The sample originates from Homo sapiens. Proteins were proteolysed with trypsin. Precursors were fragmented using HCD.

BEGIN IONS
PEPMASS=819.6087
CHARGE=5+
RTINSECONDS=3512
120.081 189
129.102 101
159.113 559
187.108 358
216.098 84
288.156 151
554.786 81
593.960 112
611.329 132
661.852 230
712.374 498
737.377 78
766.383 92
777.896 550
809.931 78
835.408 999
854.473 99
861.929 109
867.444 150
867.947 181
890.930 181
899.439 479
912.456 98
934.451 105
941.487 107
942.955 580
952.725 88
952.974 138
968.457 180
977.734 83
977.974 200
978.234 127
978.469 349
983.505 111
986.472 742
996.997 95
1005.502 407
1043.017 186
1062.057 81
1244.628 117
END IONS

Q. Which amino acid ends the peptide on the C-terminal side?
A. Residue: arginine (R).

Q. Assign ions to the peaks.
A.
835.408 → y13++
986.472 → y16++
942.955 → y15++
159.113 → a2+
777.896 → y12++
712.374 → y11++
899.439 → y14++
1005.502 → b17++
187.108 → b2+
661.852 → y10++
120.081 → immonium F
1043.017 → y17++
890.930 → y14-NH3++
867.947 → b15++ M+1
288.156 → b3+
867.444 → b15++
611.329 → y9++
1244.628 → b11+
854.473 → b8+
996.997 → b17-NH3++
766.383 → b20+++
216.098 → internal SQ
554.786 → y8++
737.377 → b19+++
809.931 → b14++

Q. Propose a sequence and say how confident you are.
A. SVTPERIAENFKVFDFELSSQDMTTLLSYNRNWR (99%)